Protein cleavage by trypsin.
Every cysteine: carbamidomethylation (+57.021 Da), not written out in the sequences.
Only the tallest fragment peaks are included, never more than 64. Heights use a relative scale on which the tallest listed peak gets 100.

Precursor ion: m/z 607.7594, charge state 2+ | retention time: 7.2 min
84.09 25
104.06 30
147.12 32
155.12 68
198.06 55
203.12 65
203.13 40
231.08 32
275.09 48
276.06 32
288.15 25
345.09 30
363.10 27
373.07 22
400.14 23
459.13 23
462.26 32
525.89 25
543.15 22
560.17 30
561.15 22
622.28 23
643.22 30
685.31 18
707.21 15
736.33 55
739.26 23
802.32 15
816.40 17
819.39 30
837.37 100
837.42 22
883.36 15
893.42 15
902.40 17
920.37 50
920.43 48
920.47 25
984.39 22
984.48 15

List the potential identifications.
VMM(ox)TNCDSIK 98%

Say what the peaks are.
y1 = 147.12, y4 = 462.26, y5 = 622.28, y6 = 736.33, y7 = 837.37, y8 = 984.39, int. CDS = 363.10

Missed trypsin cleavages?
Count: 0.

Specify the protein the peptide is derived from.
Transglycosylase SLT domain-containing protein (HGK51_04745, A0ABD7CCM2, Helicobacter pylori), residues 55 to 64 (not unique: other genes encoding it, 2).

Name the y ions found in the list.
y1, y4, y5, y6, y7 and y8.

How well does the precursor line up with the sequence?
The computed m/z is 607.7643; the error is therefore -8.1 ppm.